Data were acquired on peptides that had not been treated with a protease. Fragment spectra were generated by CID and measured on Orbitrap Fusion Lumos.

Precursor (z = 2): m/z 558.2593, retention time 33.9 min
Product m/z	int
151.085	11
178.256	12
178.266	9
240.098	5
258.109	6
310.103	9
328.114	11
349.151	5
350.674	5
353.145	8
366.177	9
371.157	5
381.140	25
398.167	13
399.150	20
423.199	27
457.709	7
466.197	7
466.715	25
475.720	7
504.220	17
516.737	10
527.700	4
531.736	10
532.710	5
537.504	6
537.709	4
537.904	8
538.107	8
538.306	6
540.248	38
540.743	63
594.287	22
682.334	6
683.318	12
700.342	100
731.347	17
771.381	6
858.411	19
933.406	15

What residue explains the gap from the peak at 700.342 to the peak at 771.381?
gap=71.039; residue=alanine (A); residue mass=71.037

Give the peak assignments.
504.220 -> y4; 700.342 -> y6; 350.674 -> y6 2+; 771.381 -> y7; 858.411 -> y8; 258.109 -> b2; 475.720 -> b9 2+; 349.151 -> y3-H2O; 682.334 -> y6-H2O; 683.318 -> y6-NH3; 240.098 -> b2-H2O; 328.114 -> b3-NH3; 398.167 -> b4-H2O; 399.150 -> b4-NH3; 594.287 -> b6-H2O; 731.347 -> b7-H2O; 366.177 -> b7-H2O 2+; 423.199 -> b8-H2O 2+; 933.406 -> b9-NH3; 466.715 -> b9-H2O 2+

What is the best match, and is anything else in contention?
1. QESAPVHNSF (0.99)

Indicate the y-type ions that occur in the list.
y4, y6, y7 and y8.

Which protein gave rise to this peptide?
Transmembrane protein 131-like (TMEM131L, A2VDJ0), residues 1434 to 1443.